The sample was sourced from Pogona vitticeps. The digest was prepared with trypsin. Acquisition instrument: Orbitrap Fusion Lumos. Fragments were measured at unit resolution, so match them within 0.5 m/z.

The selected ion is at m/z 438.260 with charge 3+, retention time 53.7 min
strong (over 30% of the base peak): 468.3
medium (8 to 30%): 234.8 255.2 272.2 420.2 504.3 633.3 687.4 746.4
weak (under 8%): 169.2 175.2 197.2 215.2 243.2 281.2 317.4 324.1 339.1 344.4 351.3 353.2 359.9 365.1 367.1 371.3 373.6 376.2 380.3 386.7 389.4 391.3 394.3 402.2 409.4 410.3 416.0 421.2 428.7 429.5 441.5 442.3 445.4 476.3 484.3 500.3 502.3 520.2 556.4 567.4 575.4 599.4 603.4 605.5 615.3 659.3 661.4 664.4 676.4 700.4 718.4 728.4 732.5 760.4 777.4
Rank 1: IEKFDLVPVPR - high, 99%
Mods: none | Molecular formula: C62H101N15O16 | Backbone bonds with an ion: 6 of 10 | Protein match: Gelsolin (GSN, A0ABM5F7C1) | Residues: 44-54 | Measured neutral mass: 1311.758 Da | Order not shown by the fragments: I1-E2, K3-D5, P8-V9
Fragment annotation: y1 (175.2); y2 (272.2); y4 (468.3); y4(2+) (234.8); y5 (567.4); b2 (243.2); b5 (633.3); b6 (746.4); y2-NH3 (255.2); b4-H2O (500.3); a2 (215.2)